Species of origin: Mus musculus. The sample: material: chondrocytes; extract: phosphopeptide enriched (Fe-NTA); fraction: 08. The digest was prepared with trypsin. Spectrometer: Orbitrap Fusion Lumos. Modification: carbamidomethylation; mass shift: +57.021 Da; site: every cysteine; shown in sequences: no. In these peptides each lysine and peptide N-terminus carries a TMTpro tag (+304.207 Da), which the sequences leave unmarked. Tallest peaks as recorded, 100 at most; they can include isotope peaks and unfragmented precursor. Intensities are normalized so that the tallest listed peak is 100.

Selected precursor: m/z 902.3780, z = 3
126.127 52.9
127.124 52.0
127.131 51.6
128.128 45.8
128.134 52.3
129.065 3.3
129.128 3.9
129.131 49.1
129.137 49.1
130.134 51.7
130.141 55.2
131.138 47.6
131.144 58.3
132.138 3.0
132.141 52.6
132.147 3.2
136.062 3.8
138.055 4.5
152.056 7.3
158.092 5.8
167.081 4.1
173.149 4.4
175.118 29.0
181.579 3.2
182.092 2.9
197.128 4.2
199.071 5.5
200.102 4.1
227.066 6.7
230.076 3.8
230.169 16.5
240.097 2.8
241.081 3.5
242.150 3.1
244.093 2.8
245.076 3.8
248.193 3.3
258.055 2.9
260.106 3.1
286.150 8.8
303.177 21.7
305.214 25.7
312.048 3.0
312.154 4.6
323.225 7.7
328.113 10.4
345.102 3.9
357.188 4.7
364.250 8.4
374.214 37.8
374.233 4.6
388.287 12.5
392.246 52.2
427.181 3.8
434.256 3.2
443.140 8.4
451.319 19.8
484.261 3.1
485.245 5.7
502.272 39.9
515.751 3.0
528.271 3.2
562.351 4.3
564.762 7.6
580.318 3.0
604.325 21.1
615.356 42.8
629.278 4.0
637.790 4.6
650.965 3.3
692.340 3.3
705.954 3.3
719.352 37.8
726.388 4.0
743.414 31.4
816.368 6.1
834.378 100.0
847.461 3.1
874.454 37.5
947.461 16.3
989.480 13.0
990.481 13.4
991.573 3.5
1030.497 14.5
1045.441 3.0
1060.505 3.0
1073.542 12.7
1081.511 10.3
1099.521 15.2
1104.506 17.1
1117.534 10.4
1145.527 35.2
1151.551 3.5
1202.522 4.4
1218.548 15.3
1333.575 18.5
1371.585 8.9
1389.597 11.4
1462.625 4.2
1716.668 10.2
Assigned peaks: y1 175.12, y2 303.18, y3 374.21, y4 502.27, y5 615.36, y6 743.41, y7 874.45, y8 989.48, y9 1104.51, y10 1218.55, y11 1333.58, y12 1462.63, b1 392.25, b3 604.33, b4 719.35, b5 834.38, b6 947.46, y1-NH3 158.09, y2-NH3 286.15, y3-NH3 357.19, y4-H2O 484.26, y4-NH3 485.25, y6-NH3 726.39, b5-H2O 816.37, b7-H3PO4 1030.50, b8-H3PO4 1145.53, b10-H3PO4 1389.60, a1 364.25, int QA 200.10, int DE-H2O 227.07, int DN 230.08, int QL 242.15, int DE 245.08, int MQ 260.11, int PDD 328.11, int DND 345.10, int PDDD 443.14, tag ion 305.21, tag reporter 126.13, tag reporter 127.12, tag reporter 127.13, tag reporter 128.13, tag reporter 128.13, tag reporter 129.13, tag reporter 129.13, tag reporter 129.14, tag reporter 130.13, tag reporter 130.14, tag reporter 131.14, tag reporter 131.14, tag reporter 132.14, tag reporter 132.14, tag reporter 132.15, y8 isotope 990.48
Sequence: SPDDDLT[Phospho]DEDNDDMQLQAQR (99%)
PTMs: phosphorylation on T7 | Chemical formula: C98[13C]7H167N28[15N]2O49PS | Calculated mass: 2704.1132 Da | Mass error: -0.4 ppm | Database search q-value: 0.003 | Protein's organism: Mus musculus | Cleavage: one end was not made by the enzyme | Residues the ladder does not order: P2-D3, T7-D8